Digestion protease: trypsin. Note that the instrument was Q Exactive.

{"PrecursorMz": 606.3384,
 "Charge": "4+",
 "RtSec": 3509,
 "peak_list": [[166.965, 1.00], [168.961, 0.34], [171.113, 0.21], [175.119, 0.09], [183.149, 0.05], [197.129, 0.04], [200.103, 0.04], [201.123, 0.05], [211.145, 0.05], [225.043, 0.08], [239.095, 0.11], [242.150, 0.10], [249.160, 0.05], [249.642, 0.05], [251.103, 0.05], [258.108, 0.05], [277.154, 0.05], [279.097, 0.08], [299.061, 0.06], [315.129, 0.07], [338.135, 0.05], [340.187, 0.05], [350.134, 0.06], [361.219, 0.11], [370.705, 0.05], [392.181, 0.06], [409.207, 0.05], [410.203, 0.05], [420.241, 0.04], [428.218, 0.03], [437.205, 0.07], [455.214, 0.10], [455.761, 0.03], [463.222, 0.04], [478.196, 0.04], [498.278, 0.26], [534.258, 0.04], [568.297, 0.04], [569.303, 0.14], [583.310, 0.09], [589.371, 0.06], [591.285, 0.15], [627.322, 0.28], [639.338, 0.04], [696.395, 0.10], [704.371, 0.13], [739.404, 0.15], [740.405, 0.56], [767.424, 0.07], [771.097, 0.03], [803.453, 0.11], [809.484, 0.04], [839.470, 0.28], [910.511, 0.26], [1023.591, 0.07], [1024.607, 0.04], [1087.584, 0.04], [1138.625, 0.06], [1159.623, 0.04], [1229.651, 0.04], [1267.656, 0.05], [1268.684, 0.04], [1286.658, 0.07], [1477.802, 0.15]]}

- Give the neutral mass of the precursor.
  2421.324 Da, from (m/z − 1.00728) × 4.

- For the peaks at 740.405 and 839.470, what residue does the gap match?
  That is a gap of 99.065, so it matches valine (V) (residue mass 99.068).

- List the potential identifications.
  LGAADYLIKPLEDLAVLEHSVR
Estimated probability: 99%

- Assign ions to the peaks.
  175.119 [y1] | 361.219 [y3] | 498.278 [y4] | 249.642 [y4^2+] | 627.322 [y5] | 740.405 [y6] | 370.705 [y6^2+] | 839.470 [y7] | 420.241 [y7^2+] | 910.511 [y8] | 455.761 [y8^2+] | 1023.591 [y9] | 1138.625 [y10] | 1267.656 [y11] | 1477.802 [y13] | 739.404 [y13^2+] | 803.453 [y14^2+] | 171.113 [b2] | 242.150 [b3] | 428.218 [b5] | 591.285 [b6] | 704.371 [b7] | 410.203 [b5-18] | 183.149 [PL-28 internal] | 200.103 [GAA internal] | 211.145 [PL internal] | 249.160 [YL-28 internal] | 251.103 [DY-28 internal] | 258.108 [AAD internal] | 277.154 [YL internal] | 279.097 [DY internal] | 315.129 [GAAD internal] | 340.187 [PLE internal] | 350.134 [ADY internal] | 392.181 [DYL internal] | 455.214 [PLED internal] | 463.222 [ADYL internal] | 568.297 [PLEDL internal] | 639.338 [PLEDLA internal]

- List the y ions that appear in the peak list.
  y1, y3, y4, y5, y6, y7, y8, y9, y10, y11, y13 and y14.

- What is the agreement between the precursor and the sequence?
  m/z calculated: 606.3390. Resulting error: -0.9 ppm.

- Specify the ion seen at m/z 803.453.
  The ion y14^2+ accounts for m/z 803.453: the last 14 residues (KPLEDLAVLEHSVR), charge 2+.

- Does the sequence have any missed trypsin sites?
  No, none.